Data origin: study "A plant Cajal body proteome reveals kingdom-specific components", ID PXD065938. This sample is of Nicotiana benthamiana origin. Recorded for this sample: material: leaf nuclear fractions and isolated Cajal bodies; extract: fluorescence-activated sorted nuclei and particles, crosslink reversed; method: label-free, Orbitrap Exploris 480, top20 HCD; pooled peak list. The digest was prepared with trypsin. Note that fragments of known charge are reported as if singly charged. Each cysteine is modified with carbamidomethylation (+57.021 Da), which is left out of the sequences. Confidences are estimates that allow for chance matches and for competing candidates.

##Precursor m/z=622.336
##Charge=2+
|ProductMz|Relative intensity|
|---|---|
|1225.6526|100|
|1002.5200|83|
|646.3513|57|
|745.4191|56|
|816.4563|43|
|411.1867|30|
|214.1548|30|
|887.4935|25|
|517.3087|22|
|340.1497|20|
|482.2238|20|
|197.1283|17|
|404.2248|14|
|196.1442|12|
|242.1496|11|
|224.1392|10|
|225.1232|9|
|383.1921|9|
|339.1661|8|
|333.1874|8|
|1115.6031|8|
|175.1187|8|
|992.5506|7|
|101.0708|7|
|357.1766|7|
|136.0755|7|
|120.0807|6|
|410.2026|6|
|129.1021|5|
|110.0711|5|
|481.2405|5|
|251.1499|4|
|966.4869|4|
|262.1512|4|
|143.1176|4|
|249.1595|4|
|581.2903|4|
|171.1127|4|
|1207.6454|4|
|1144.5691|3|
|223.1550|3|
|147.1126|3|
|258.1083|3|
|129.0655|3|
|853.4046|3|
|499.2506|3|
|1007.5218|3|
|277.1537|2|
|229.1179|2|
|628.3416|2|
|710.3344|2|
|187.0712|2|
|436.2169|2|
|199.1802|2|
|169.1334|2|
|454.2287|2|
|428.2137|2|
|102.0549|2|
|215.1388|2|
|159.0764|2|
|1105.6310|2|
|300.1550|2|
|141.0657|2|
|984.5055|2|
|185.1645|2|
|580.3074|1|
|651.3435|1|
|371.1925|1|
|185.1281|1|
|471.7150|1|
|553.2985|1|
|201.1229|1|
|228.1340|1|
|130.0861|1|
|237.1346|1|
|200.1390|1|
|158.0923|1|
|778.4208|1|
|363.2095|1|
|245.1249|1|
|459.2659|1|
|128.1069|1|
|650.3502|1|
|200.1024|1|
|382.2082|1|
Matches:
- QLDAAVELAASR (confidence 99%)
PTMs: none
Elemental formula: C52H90N16O19
Theoretical neutral mass: 1242.6568 Da
Intensity explained: 70%
Bonds covered: 11 of 11
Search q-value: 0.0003
Neutral mass: 1242.657 Da
Order not shown by the fragments: none
Assigned peaks: 101.0708 = a1, 102.0549 = E immonium, 141.0657 = int AS-H2O, 143.1176 = int AV-CO, 158.0923 = y1-NH3, 159.0764 = int AS, 171.1127 = int AV, 175.1187 = y1, 185.1281 = int LA, 187.0712 = int DA, 201.1229 = int LD-CO, 214.1548 = a2, 224.1392 = b2-H2O, 225.1232 = b2-NH3, 229.1179 = int LD, 242.1496 = b2, 245.1249 = y2-NH3, 258.1083 = int DAA, 262.1512 = y2, 300.1550 = int LDA, 333.1874 = y3, 339.1661 = b3-H2O, 340.1497 = b3-NH3, 357.1766 = b3, 371.1925 = int LDAA, 404.2248 = y4, 410.2026 = b4-H2O, 411.1867 = b4-NH3, 428.2137 = b4, 481.2405 = b5-H2O, 482.2238 = b5-NH3, 499.2506 = b5, 517.3087 = y5, 580.3074 = b6-H2O, 581.2903 = b6-NH3, 628.3416 = y6-H2O, 646.3513 = y6, 710.3344 = b7-NH3, 745.4191 = y7, 816.4563 = y8, 887.4935 = y9, 984.5055 = y10-H2O, 1002.5200 = y10, 1115.6031 = y11